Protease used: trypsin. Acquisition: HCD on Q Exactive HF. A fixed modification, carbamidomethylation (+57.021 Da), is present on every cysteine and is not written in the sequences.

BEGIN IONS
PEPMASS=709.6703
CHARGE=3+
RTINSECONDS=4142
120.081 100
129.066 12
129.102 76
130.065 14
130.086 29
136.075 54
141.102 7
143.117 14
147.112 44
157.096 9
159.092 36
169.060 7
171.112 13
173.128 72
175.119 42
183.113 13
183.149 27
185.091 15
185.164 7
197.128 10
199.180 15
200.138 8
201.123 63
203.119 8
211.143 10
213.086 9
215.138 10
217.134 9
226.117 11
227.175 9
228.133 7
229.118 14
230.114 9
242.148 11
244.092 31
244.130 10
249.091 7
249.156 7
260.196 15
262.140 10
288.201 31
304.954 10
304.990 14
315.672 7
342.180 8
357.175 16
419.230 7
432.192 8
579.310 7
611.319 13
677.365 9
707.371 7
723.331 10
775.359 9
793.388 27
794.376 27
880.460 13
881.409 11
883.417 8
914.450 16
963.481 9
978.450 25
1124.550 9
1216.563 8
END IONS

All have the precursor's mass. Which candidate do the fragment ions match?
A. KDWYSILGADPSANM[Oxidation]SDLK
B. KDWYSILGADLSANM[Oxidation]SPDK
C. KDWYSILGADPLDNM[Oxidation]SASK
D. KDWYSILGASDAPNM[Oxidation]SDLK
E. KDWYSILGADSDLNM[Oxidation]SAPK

KDWYSILGADPSANM[Oxidation]SDLK (A). b and y ion matches: 9 for A, 6 for B, 6 for C, 6 for D and 5 for E.

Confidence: 0.99
Labelled peaks: 129.102 -> y1-H2O; 136.075 -> imm(Y); 147.112 -> y1; 159.092 -> imm(W); 244.092 -> GAD internal; 130.086 -> y1-NH3; 794.376 -> y7; 793.388 -> b6; 978.450 -> y9; 357.175 -> LGAD internal; 914.450 -> y9-CH4SO; 260.196 -> y2; 881.409 -> y8; 242.148 -> LGA internal; 226.117 -> b2-H2O; 244.130 -> b2; 723.331 -> y6; 963.481 -> b8; 432.192 -> y8-H2O(2+)